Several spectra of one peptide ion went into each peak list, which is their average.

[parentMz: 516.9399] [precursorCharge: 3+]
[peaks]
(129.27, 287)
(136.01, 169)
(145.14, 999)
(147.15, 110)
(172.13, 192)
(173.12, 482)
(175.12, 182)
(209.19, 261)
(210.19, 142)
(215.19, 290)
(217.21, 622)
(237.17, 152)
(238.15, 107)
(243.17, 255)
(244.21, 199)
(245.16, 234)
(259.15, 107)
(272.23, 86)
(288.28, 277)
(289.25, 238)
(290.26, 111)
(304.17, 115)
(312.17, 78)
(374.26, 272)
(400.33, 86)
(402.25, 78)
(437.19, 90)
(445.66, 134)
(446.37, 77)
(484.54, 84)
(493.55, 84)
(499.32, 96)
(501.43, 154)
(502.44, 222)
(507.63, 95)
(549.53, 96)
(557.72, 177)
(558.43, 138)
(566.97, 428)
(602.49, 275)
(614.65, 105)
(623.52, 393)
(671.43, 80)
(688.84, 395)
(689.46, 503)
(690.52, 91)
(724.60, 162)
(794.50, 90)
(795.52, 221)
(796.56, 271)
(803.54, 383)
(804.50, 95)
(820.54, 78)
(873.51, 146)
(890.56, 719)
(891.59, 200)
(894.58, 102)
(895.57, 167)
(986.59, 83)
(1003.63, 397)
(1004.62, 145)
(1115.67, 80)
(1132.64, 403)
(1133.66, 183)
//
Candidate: TAMIELSNSTTRPK, 99%
Mods: none
Chemical formula: C64H113N19O23S
Calculated mass: 1547.7977 Da
Matched intensity: 56%
Cleavages seen: 13 of 13
Interpreted peaks: 145.14 = a2; 147.15 = y1; 173.12 = b2; 244.21 = y2; 304.17 = b3; 400.33 = y3; 402.25 = y7++; 445.66 = y8++; 501.43 = y4; 502.44 = y9++; 566.97 = y10++; 602.49 = y5; 623.52 = y11++; 671.43 = y6-H2O; 688.84 = y12++; 689.46 = y6; 690.52 = y6 isotope; 724.60 = y13++; 803.54 = y7; 804.50 = y7 isotope; 873.51 = y8-NH3; 890.56 = y8; 891.59 = y8 isotope; 986.59 = y9-NH3; 1003.63 = y9; 1004.62 = y9 isotope; 1115.67 = y10-NH3; 1132.64 = y10; 1133.66 = y10 isotope

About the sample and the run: Sample: Zea mays. Precursor fragmentation: HCD. Fragment m/z values are accurate only to about 0.5.